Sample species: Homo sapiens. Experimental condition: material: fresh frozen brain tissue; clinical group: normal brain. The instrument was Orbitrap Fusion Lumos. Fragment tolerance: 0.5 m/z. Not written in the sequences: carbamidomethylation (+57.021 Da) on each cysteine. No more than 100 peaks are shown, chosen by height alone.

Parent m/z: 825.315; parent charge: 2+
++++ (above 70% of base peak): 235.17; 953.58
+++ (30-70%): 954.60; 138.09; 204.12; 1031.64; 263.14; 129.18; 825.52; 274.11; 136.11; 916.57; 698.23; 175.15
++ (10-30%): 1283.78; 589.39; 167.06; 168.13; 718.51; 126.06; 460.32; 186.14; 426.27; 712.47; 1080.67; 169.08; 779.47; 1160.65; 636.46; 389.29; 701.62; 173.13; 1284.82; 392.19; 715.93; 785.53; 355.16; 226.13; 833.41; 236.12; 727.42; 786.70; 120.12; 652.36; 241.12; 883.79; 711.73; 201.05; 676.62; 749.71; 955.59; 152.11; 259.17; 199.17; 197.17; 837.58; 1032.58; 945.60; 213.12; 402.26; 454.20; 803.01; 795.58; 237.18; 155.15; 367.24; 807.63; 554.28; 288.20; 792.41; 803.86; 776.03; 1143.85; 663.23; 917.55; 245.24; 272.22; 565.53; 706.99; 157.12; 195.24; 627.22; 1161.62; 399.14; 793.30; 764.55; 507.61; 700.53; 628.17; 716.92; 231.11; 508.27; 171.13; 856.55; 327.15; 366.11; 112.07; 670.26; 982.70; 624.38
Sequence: DFEEDT[Phospho]DEEATLR, confident
Molecular formula: C64H97N16O33P
Protein's organism: Homo sapiens
Order taken from the database: D1-F2, E4-T6
Identified fragments: a2 at 235.17, y9-H3PO4 at 1031.64, b2 at 263.14, y8-H3PO4 at 916.57, y1 at 175.15, y5 at 589.39, y6 at 718.51, y4 at 460.32, y3 at 389.29, b3 at 392.19, y7 at 833.41, imm F at 120.12, y9-H3PO4 iso1 at 1032.58, y2 at 288.20, y8-H3PO4 iso1 at 917.55, y1-H2O at 157.12